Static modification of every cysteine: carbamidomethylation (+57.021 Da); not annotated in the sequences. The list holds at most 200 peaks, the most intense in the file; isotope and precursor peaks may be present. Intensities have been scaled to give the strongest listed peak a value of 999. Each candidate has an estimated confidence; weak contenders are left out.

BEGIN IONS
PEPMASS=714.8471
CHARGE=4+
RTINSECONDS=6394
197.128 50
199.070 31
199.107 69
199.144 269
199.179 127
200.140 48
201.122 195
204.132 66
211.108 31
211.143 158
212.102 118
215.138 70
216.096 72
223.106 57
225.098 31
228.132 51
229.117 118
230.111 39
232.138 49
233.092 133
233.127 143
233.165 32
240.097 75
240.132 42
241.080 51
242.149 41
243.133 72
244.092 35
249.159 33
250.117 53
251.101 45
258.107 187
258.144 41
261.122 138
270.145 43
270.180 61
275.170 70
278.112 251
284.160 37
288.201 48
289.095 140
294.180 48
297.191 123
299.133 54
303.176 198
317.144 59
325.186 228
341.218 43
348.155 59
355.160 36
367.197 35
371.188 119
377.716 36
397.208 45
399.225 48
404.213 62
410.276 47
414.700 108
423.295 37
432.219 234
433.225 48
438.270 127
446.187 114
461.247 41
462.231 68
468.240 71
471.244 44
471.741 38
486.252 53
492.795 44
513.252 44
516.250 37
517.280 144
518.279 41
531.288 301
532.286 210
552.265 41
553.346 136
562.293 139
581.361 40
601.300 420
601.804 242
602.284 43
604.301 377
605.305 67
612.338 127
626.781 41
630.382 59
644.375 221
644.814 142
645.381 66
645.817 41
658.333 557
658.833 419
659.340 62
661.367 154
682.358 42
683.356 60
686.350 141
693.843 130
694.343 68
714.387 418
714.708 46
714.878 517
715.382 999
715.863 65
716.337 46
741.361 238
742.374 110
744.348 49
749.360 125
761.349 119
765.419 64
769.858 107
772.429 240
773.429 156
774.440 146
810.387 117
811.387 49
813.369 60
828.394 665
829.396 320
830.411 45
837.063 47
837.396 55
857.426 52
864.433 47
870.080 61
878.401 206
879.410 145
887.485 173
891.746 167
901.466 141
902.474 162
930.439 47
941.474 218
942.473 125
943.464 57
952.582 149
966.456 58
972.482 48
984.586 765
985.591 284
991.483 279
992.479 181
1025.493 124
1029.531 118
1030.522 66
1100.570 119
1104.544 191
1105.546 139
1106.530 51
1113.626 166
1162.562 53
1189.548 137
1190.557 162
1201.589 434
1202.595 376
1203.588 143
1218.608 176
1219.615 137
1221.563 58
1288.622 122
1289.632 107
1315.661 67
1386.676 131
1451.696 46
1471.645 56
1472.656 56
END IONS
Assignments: 604.301 = y6 | 741.361 = y7 | 371.188 = y7^2+ | 828.394 = y8 | 414.700 = y8^2+ | 941.474 = y9 | 471.244 = y9^2+ | 1104.544 = y10 | 1201.589 = y11 | 601.300 = y11^2+ | 1288.622 = y12 | 644.814 = y12^2+ | 1451.696 = y13 | 769.858 = y14^2+ | 761.349 = y20^3+ | 837.063 = y22^3+ | 462.231 = b4 | 810.387 = y8-18 | 1189.548 = y21-17^2+ | 228.132 = int. AVG | 240.132 = int. SAV-18 | 258.144 = int. SAV | 348.155 = int. M[Oxidation]IS | 471.741 = y9^2+ M+1 | 601.804 = y11^2+ M+1 | 605.305 = y6 M+1 | 811.387 = y8-18 M+1 | 829.396 = y8 M+1 | 837.396 = y22^3+ M+1 | 942.473 = y9 M+1 | 1105.546 = y10 M+1 | 1202.595 = y11 M+1 | 1203.588 = y11 M+2 | 1289.632 = y12 M+1
ID: AIYNIDRPDM[Oxidation]ISYSPYISHSAVGDR (prob. 90%)
Mods: oxidation on M10 | Calculated monoisotopic mass: 2855.3548 Da | Precursor error: +1.6 ppm | Cleavages seen: 12 of 24 | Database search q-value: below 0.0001 | Source protein: Actin-binding LIM protein 2 (Ablim2, Q8BL65) | Protein positions: 321-345 | Organism: Mus musculus | Observed mass: 2855.359 Da

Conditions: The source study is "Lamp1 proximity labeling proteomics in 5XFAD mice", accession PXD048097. Sample species: Mus musculus. Conditions of this sample: treatment: proximity labeling with Lamp1 bait. Digestion enzyme: trypsin. Instrument: Q Exactive, HCD.